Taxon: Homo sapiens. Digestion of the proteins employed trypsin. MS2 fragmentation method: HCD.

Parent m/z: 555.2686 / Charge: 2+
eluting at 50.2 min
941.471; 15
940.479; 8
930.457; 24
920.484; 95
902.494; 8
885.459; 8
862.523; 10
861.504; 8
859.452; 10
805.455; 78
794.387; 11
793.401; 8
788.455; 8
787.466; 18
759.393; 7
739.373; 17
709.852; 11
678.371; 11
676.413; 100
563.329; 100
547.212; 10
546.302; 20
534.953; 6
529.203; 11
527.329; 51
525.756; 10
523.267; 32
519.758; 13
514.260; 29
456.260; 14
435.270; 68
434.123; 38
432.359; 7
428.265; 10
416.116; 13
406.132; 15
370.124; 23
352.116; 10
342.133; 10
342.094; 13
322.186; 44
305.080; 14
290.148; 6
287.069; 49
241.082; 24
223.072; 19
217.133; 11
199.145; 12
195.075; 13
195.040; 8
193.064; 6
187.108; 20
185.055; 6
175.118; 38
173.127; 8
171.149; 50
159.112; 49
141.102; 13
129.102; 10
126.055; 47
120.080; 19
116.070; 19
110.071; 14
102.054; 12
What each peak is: 175.12 is y1; 322.19 is y2; 435.27 is y3; 563.33 is y4; 676.41 is y5; 805.46 is y6; 920.48 is y7; 305.08 is b2; 434.12 is b3; 547.21 is b4; 546.30 is y4-NH3; 241.08 is b2-CH4SO; 287.07 is b2-H2O; 370.12 is b3-CH4SO; 416.12 is b3-H2O; 523.27 is precursor-CH4SO²⁺; 102.05 is imm E; 120.08 is imm F
Candidates, best first:
1. [+42.0106]-M[+15.9949]DELQLFR (0.99)
Mods: acetylation on the N-terminus and oxidation on M1
Chemical formula: C48H76N12O16S
Explained intensity: 53%
Bonds covered: 7 of 7
From protein: Transitional endoplasmic reticulum ATPase (VCP, P55072)
Residues: 46-53
Precursor neutral mass: 1108.523 Da